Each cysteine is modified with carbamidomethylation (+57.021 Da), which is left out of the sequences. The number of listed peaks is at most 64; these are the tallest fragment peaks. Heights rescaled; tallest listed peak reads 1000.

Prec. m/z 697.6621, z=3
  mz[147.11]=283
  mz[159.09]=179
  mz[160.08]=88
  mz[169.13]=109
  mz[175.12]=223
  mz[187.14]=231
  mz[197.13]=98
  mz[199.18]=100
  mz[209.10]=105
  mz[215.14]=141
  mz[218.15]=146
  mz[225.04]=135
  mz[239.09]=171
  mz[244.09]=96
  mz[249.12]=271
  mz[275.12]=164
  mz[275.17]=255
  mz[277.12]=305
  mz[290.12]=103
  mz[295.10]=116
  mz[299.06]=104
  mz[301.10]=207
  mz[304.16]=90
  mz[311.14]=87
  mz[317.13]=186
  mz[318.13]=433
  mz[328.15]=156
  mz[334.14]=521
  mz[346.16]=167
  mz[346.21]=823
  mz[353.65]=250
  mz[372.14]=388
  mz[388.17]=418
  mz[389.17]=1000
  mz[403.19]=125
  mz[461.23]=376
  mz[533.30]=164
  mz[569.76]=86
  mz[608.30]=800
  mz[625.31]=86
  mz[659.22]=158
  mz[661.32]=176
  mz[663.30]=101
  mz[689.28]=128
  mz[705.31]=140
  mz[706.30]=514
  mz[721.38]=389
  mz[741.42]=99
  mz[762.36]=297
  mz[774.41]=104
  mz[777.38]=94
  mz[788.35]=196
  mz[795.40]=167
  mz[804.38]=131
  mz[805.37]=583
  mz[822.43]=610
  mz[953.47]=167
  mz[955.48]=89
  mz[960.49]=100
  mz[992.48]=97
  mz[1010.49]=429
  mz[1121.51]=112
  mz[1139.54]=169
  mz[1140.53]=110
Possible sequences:
- [Carbamyl]-HHAPYGVFEGMTIFDAGAK, likely, 80%
Precursor neutral mass: 2089.964 Da
Peak labels:
  mz[147.11]=283 "y_1"
  mz[159.09]=179 "?"
  mz[160.08]=88 "?"
  mz[169.13]=109 "?"
  mz[175.12]=223 "?"
  mz[187.14]=231 "internal-TI-CO"
  mz[197.13]=98 "internal-TI-H2O"
  mz[199.18]=100 "?"
  mz[209.10]=105 "internal-HA"
  mz[215.14]=141 "internal-TI"
  mz[218.15]=146 "y_2"
  mz[225.04]=135 "?"
  mz[239.09]=171 "?"
  mz[244.09]=96 "internal-DAG"
  mz[249.12]=271 "internal-FE-CO"
  mz[275.12]=164 "?"
  mz[275.17]=255 "y_3"
  mz[277.12]=305 "internal-FE"
  mz[290.12]=103 "internal-GMT"
  mz[295.10]=116 "?"
  mz[299.06]=104 "?"
  mz[301.10]=207 "?"
  mz[304.16]=90 "?"
  mz[311.14]=87 "?"
  mz[317.13]=186 "?"
  mz[318.13]=433 "b_2"
  mz[328.15]=156 "?"
  mz[334.14]=521 "internal-FEG"
  mz[346.16]=167 "?"
  mz[346.21]=823 "y_4"
  mz[353.65]=250 "b_6 2+"
  mz[372.14]=388 "?"
  mz[388.17]=418 "?"
  mz[389.17]=1000 "b_3"
  mz[403.19]=125 "b_7 2+"
  mz[461.23]=376 "y_5"
  mz[533.30]=164 "?"
  mz[569.76]=86 "b_10 2+"
  mz[608.30]=800 "y_6"
  mz[625.31]=86 "?"
  mz[659.22]=158 "?"
  mz[661.32]=176 "?"
  mz[663.30]=101 "?"
  mz[689.28]=128 "?"
  mz[705.31]=140 "?"
  mz[706.30]=514 "b_6"
  mz[721.38]=389 "y_7"
  mz[741.42]=99 "?"
  mz[762.36]=297 "?"
  mz[774.41]=104 "?"
  mz[777.38]=94 "?"
  mz[788.35]=196 "?"
  mz[795.40]=167 "?"
  mz[804.38]=131 "?"
  mz[805.37]=583 "b_7"
  mz[822.43]=610 "y_8"
  mz[953.47]=167 "y_9"
  mz[955.48]=89 "?"
  mz[960.49]=100 "?"
  mz[992.48]=97 "y_10-H2O"
  mz[1010.49]=429 "y_10"
  mz[1121.51]=112 "y_11-H2O"
  mz[1139.54]=169 "y_11"
  mz[1140.53]=110 "?"

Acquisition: The analysed material came from Nitrospira moscoviensis. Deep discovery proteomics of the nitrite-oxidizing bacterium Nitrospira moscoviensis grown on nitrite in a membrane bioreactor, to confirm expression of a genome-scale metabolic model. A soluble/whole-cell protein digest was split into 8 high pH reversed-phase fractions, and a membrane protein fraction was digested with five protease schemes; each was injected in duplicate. Sample details: run type: fraction series; strain: M-1; genome: NZ_CP011801.1; material: cells; medium: NOB mineral salts medium with nitrite; setting: membrane bioreactor, steady state; extract: soluble protein fraction, high pH reversed-phase fractionated; fraction: high pH fraction 6. Protease: trypsin. Spectrometer: Q Exactive.